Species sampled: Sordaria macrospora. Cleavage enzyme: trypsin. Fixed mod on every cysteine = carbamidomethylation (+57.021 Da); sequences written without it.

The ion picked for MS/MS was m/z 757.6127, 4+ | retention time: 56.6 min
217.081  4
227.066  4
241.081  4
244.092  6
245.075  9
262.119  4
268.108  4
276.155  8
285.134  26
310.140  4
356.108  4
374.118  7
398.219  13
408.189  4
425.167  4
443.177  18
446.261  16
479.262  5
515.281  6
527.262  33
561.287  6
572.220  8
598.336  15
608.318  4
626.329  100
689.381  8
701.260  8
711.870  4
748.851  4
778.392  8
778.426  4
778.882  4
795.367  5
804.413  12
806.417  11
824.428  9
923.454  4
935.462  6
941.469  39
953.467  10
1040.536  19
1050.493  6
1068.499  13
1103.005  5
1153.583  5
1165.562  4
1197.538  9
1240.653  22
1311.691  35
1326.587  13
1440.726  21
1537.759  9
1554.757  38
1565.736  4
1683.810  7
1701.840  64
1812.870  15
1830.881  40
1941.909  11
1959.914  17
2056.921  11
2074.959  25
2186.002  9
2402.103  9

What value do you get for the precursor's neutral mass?
Applying (m/z − 1.00728) × 4 yields 3026.422 Da.

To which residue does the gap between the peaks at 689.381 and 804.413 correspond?
Gap of 115.032 observed, consistent with residue mass 115.027 for aspartate (D).

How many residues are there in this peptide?
Number of residues: 26.

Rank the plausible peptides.
FHLEVPTEDEEFNEASLVHDKDGIEK
ID confidence: firm

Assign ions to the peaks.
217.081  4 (internal ED-CO)
227.066  4 (internal ED-H2O)
241.081  4 (unknown)
244.092  6 (internal NE)
245.075  9 (internal ED)
262.119  4 (internal FN)
268.108  4 (unknown)
276.155  8 (y2)
285.134  26 (b2)
310.140  4 (unknown)
356.108  4 (internal EDE-H2O)
374.118  7 (internal EDE)
398.219  13 (b3)
408.189  4 (unknown)
425.167  4 (unknown)
443.177  18 (internal PTED)
446.261  16 (y4)
479.262  5 (internal HLEV)
515.281  6 (unknown)
527.262  33 (b4)
561.287  6 (y5)
572.220  8 (internal PTEDE)
598.336  15 (a5)
608.318  4 (b5-H2O)
626.329  100 (b5)
689.381  8 (y6)
701.260  8 (internal PTEDEE)
711.870  4 (y13-H2O++)
748.851  4 (unknown)
778.392  8 (unknown)
778.426  4 (unknown)
778.882  4 (unknown)
795.367  5 (unknown)
804.413  12 (y7)
806.417  11 (b7-H2O)
824.428  9 (b7)
923.454  4 (y8-H2O)
935.462  6 (b8-H2O)
941.469  39 (y8)
953.467  10 (b8)
1040.536  19 (y9)
1050.493  6 (b9-H2O)
1068.499  13 (b9)
1103.005  5 (unknown)
1153.583  5 (unknown)
1165.562  4 (unknown)
1197.538  9 (b10)
1240.653  22 (y11)
1311.691  35 (y12)
1326.587  13 (b11)
1440.726  21 (y13)
1537.759  9 (y14-NH3)
1554.757  38 (unknown)
1565.736  4 (unknown)
1683.810  7 (unknown)
1701.840  64 (y15)
1812.870  15 (y16-H2O)
1830.881  40 (y16)
1941.909  11 (y17-H2O)
1959.914  17 (y17)
2056.921  11 (unknown)
2074.959  25 (y18)
2186.002  9 (y19-H2O)
2402.103  9 (y21)